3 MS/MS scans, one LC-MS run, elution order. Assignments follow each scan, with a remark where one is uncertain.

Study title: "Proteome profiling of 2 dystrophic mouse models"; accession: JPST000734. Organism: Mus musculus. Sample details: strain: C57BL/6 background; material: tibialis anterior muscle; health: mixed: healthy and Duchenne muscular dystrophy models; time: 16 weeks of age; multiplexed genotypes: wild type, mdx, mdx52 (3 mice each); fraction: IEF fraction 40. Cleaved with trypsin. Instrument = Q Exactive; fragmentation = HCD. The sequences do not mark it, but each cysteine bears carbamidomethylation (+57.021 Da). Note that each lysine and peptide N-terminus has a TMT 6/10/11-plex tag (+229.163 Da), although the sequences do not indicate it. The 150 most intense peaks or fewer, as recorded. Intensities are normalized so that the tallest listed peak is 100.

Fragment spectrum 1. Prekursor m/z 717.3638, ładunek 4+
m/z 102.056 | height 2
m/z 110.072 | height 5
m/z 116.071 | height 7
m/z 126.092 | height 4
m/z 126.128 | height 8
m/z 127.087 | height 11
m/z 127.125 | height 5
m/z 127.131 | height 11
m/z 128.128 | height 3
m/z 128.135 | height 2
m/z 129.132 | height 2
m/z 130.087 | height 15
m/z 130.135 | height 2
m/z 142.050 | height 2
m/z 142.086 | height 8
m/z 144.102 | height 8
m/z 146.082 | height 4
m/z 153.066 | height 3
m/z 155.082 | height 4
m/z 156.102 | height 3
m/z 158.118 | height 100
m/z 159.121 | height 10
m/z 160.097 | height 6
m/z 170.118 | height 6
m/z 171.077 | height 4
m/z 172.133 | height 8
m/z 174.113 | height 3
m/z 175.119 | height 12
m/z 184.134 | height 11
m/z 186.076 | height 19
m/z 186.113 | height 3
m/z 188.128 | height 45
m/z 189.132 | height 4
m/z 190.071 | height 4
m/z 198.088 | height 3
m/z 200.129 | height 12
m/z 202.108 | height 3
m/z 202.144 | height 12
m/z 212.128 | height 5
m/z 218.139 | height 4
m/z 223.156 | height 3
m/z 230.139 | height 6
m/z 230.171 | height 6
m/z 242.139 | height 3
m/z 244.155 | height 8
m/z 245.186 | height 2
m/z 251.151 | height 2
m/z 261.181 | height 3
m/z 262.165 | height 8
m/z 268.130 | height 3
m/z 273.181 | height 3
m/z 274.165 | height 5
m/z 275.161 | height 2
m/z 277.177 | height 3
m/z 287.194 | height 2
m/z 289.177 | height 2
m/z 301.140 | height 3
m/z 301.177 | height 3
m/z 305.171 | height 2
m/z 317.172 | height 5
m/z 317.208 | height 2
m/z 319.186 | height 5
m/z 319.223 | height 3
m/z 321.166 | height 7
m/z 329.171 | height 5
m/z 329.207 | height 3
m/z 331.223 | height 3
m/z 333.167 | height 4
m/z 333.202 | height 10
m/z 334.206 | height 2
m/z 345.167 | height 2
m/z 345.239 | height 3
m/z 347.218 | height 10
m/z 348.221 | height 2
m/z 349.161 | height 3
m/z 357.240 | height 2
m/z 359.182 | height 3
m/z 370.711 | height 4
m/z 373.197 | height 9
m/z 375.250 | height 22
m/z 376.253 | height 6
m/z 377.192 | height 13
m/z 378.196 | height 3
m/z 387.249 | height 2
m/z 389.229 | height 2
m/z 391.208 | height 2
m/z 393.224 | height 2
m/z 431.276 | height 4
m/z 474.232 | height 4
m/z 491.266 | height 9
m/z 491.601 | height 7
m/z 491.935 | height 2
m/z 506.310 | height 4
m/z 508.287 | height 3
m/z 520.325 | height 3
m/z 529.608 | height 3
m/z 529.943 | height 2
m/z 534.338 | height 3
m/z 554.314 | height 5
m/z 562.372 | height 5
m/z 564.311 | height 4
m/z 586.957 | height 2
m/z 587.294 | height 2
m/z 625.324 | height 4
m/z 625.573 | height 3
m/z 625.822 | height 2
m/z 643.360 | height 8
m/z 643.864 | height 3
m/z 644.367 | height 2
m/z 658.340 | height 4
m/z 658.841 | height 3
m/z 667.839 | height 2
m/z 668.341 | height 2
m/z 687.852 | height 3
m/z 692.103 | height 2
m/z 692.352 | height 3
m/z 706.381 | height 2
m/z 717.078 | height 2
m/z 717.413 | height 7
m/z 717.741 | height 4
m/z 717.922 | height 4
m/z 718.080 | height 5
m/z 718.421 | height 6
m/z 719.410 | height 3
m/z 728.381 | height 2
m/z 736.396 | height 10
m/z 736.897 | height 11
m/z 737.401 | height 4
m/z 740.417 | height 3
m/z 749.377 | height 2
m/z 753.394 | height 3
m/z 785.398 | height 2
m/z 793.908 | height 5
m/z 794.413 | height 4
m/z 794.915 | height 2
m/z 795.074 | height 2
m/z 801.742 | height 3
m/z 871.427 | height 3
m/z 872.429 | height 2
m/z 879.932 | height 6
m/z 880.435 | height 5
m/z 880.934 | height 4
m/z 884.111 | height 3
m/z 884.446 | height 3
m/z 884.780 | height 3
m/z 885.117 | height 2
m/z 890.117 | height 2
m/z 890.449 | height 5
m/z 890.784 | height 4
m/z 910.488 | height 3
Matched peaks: nothing assigned
ID: no peptide assigned

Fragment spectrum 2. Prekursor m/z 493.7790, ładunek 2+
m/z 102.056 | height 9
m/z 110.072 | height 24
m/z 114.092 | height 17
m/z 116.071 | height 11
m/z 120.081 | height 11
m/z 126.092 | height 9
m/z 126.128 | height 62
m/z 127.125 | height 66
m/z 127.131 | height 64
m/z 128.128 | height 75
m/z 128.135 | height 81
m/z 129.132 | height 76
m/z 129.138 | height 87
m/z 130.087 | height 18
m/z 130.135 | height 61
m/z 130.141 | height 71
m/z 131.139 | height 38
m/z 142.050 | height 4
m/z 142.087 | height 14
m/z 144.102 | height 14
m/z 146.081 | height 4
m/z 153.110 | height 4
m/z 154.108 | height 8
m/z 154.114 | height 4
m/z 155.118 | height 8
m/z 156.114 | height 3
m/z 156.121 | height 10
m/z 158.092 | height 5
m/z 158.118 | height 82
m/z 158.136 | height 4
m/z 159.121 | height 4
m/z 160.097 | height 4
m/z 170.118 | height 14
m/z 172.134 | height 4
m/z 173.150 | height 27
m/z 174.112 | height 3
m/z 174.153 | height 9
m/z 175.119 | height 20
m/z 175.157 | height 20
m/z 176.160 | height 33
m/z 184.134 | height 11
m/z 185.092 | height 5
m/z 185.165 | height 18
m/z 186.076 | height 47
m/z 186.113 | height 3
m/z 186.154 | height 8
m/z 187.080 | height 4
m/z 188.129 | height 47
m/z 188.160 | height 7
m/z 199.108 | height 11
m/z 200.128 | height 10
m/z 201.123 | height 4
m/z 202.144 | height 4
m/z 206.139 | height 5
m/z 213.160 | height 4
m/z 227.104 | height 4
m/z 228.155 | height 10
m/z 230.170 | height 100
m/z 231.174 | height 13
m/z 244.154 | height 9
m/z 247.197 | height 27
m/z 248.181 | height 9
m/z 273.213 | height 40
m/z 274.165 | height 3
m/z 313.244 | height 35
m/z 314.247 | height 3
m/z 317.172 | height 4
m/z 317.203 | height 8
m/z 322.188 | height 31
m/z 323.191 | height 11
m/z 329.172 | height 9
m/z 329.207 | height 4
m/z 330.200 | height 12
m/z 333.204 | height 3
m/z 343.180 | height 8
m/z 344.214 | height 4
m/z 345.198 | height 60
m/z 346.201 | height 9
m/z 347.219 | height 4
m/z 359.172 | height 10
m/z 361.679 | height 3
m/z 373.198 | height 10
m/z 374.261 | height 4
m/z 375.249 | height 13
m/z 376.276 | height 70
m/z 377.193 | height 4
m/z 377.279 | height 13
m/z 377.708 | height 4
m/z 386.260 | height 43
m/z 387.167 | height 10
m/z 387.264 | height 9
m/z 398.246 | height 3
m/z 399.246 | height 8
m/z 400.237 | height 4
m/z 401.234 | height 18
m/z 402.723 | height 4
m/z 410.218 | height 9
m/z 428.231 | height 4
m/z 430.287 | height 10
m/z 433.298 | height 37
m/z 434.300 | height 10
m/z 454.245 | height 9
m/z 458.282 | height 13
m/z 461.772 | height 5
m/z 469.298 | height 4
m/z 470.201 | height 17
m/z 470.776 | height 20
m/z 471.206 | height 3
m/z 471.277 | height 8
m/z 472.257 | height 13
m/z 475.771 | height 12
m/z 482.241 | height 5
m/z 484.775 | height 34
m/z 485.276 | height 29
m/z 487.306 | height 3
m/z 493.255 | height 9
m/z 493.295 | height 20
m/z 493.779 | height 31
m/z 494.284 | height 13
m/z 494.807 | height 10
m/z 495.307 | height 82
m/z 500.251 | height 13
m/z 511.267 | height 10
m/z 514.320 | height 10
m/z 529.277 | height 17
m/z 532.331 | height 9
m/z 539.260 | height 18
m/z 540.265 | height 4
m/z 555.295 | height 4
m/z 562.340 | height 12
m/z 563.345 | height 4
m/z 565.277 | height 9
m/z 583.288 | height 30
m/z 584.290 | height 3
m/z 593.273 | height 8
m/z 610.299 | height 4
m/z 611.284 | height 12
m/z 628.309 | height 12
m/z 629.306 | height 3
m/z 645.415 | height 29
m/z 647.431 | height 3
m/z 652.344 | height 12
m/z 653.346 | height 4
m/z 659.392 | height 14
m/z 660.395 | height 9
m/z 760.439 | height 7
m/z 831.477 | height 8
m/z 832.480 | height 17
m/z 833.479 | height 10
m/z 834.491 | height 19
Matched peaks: nothing assigned
ID: unknown

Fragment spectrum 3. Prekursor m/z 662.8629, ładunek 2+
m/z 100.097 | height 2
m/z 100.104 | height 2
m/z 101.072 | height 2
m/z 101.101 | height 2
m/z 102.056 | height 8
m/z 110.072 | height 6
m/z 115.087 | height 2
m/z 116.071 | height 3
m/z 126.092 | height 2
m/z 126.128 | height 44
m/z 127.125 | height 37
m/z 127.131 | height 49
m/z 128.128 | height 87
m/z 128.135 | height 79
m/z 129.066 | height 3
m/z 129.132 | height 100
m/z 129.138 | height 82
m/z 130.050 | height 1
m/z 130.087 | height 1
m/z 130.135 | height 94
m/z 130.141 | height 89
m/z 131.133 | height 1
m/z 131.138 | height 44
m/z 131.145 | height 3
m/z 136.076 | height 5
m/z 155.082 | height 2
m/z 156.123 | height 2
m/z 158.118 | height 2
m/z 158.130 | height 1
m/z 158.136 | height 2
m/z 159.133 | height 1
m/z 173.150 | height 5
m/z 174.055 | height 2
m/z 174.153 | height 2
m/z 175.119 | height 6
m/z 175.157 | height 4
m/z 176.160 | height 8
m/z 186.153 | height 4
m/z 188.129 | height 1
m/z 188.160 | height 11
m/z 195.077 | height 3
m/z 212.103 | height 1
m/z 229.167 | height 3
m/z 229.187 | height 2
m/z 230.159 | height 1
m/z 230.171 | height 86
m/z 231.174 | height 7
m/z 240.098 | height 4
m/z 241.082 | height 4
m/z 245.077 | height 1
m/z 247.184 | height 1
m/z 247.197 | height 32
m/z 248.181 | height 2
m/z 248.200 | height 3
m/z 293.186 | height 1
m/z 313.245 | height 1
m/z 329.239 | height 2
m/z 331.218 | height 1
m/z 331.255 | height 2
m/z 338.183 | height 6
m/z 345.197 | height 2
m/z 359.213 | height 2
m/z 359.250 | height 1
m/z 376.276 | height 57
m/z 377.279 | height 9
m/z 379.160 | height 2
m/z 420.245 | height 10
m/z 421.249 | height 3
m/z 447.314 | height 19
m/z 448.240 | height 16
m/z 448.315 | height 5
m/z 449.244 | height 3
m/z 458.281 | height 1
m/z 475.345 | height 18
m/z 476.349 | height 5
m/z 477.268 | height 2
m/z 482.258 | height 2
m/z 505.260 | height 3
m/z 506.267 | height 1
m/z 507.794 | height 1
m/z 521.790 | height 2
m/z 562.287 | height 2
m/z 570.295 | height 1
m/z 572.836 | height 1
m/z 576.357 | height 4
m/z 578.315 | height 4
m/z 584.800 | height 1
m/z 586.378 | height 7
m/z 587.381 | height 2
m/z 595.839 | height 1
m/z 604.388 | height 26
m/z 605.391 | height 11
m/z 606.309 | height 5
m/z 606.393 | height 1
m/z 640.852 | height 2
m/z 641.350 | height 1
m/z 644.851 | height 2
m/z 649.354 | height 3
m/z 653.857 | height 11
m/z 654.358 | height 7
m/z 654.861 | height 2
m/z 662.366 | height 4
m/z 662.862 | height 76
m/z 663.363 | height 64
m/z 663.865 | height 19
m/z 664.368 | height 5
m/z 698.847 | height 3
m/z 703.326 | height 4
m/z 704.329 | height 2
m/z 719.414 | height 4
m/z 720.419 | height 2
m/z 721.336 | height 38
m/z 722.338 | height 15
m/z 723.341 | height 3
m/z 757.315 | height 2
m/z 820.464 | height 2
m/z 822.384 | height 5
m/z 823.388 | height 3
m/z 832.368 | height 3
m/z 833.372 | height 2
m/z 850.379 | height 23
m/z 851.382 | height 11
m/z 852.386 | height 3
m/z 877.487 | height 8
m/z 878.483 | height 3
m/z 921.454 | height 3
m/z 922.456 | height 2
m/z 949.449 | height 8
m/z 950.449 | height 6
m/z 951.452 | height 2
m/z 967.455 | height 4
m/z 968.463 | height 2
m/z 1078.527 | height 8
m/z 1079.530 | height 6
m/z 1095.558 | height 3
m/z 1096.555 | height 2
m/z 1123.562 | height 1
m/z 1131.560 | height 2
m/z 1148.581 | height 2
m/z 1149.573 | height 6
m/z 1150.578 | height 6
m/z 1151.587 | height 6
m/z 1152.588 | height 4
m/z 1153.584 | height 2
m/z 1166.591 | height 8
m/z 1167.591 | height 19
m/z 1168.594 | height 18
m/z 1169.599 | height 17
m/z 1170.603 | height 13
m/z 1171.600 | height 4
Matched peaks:
tag reporter 129.132
tag reporter 130.135
tag reporter 130.141
tag reporter 128.128
cleaved tag 230.171
tag reporter 129.138
tag reporter 128.135
prec^2 662.862
prec^2 13C 663.363
y1 376.276
tag reporter 127.131
tag reporter 126.128
tag reporter 131.138
b4 721.336
tag reporter 127.125
y3 604.388
prec^2 13C2 663.865
b4 13C 722.338
prec-18^2 653.857
y3 13C 605.391
y1 13C 377.279
b6 949.449
cleaved tag 13C 231.174
y3-18 586.378
prec-18^2 13C 654.358
b6 13C 950.449
b3 606.309
prec^2 13C3 664.368
b4-18 703.326
y4 719.414
a3 578.315
b4 13C2 723.341
a6 921.454
b2 505.260
tag reporter 131.145
y5 820.464
imm. Q 101.072
y4 13C 720.419
a2 477.268
y3-18 13C 587.381
a6 13C 922.456
prec-18^2 13C2 654.861
b6 13C2 951.452
b4-18 13C 704.329
tag reporter 131.133
y1-17 359.250
y3 13C2 606.393
b2 13C 506.267
ID: M[+15.9949]QTDLDK
ID confidence: 35%
Also possible: other 65%